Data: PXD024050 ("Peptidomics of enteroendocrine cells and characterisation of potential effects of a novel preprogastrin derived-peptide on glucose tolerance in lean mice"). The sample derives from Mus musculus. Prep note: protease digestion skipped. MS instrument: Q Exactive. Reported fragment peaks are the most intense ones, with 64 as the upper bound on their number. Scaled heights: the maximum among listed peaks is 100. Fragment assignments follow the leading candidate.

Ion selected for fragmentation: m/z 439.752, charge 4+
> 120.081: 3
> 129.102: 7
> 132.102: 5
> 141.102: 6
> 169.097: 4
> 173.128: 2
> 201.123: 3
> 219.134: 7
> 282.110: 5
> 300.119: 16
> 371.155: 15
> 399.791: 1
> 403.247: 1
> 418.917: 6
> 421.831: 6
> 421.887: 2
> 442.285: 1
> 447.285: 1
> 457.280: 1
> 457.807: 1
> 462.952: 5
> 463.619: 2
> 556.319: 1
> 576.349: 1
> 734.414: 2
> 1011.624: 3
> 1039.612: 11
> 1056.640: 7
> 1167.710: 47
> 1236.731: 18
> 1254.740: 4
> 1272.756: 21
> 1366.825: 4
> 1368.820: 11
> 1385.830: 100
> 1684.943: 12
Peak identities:
- 132.102: y1+ +L
- 219.134: y2+ +S
- 1385.830: y11+
- 1684.943: y14+ +PSD
- 169.097: b2+ +AP
- 371.155: b4+ +SD
- 201.123: y2-H2O+
- 457.280: y4-H2O+
- 1368.820: y11-NH3+
- 141.102: a2+
- 282.110: PSD-H2O internal
- 300.119: PSD internal
- 120.081: Imm-F
Putative peptide: APSDPRLRQFLQKSL
Confidence: good, 90%
Monoisotopic mass: 1754.9792 Da; Share of listed intensity explained: 55%; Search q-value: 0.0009; Protein: Somatostatin (Sst, P60041); Protein positions: 25-39; Measured neutral mass: 1754.979 Da